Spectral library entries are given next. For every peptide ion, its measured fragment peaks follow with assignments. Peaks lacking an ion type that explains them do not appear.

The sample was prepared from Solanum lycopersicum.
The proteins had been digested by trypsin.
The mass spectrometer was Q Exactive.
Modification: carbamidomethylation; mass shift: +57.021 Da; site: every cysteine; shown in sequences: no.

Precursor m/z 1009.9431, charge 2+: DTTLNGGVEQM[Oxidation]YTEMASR
262.151 = 207 y(2)
300.119 = 999 b(3)-H2O
333.187 = 380 y(3)
413.205 = 277 b(4)-H2O
464.228 = 346 y(4)
1004.424 = 304 y(8)
1068.481 = 370 y(9)-CH4SO
1132.482 = 230 y(9)
1197.527 = 827 y(10)-CH4SO
1261.522 = 888 y(10)
1410.641 = 679 y(13)-CH4SO
1417.603 = 306 y(12)
1474.643 = 342 y(13)
1524.678 = 378 y(14)-CH4SO
1588.677 = 388 y(14)
Chance of being right: 0.98

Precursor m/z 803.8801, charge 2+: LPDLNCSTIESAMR
175.119 = 512 y(1)
183.149 = 305 a(2)
211.144 = 164 b(2)
326.171 = 525 b(3)
440.213 = 130 internal PDLN
464.229 = 116 y(4)
553.302 = 102 b(5)
593.274 = 151 y(5)
706.357 = 175 y(6)
747.340 = 445 y(13)^2
807.404 = 294 y(7)
894.437 = 586 y(8)
1168.508 = 999 y(10)
1281.595 = 420 y(11)
1396.608 = 685 y(12)
Chance of being right: 0.99

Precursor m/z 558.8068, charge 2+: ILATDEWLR
157.134 = 32 internal LA-CO
159.091 = 29 immonium W
175.119 = 123 y(1)
185.129 = 30 internal LA
199.181 = 556 a(2)
217.082 = 16 internal TD
227.176 = 243 b(2)
271.177 = 23 y(2)-NH3
288.204 = 30 y(2)
298.213 = 22 b(3)
346.125 = 22 internal TDE
417.160 = 28 internal ATDE
436.717 = 18 y(7)-H2O^2
457.256 = 22 y(3)-NH3
474.282 = 96 y(3)
585.312 = 15 y(4)-H2O
603.325 = 233 y(4)
718.351 = 125 y(5)
819.399 = 278 y(6)
872.427 = 91 y(7)-H2O
890.437 = 999 y(7)
985.514 = 24 y(8)-H2O
1003.521 = 247 y(8)
Chance of being right: 0.99